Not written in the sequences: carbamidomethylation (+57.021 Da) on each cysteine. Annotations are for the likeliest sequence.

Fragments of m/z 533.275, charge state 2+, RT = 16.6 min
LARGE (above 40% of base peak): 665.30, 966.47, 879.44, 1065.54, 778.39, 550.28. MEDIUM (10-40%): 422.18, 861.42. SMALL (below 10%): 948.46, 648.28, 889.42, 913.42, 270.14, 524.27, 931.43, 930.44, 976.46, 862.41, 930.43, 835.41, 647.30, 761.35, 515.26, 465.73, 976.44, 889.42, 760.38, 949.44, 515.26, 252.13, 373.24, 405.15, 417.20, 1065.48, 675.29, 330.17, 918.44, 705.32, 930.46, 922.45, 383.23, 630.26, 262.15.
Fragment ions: 262.15 y2 | 422.18 y3 | 550.28 y4 | 665.30 y5 | 778.39 y6 | 879.44 y7 | 966.47 y8 | 405.15 y3-NH3 | 647.30 y5-H2O | 648.28 y5-NH3 | 760.38 y6-H2O | 761.35 y6-NH3 | 861.42 y7-H2O | 862.41 y7-NH3 | 948.46 y8-H2O | 949.44 y8-NH3 | 270.14 b3-H2O | 383.23 b4-H2O | 524.27 precursor-H2O++ | 1065.54 precursor | 330.17 internal TID | 417.20 internal STID
Top candidate: VSTIDKCSR
Est. probability: 99%
PTMs: only the fixed ones | Bonds covered: 7 of 8 | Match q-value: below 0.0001 | Taxon: Chryseobacterium nematophagum | Order taken from the database: S8-R9

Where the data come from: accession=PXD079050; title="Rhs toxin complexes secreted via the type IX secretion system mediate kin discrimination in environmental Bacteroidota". This sample is of Chryseobacterium nematophagum origin. Sample conditions: material: culture supernatant (secreted proteins); genotype: wild type; time: overnight culture; extract: TCA precipitation. The peptides come from proteins digested with trypsin. For these measurements the instrument was timsTOF HT.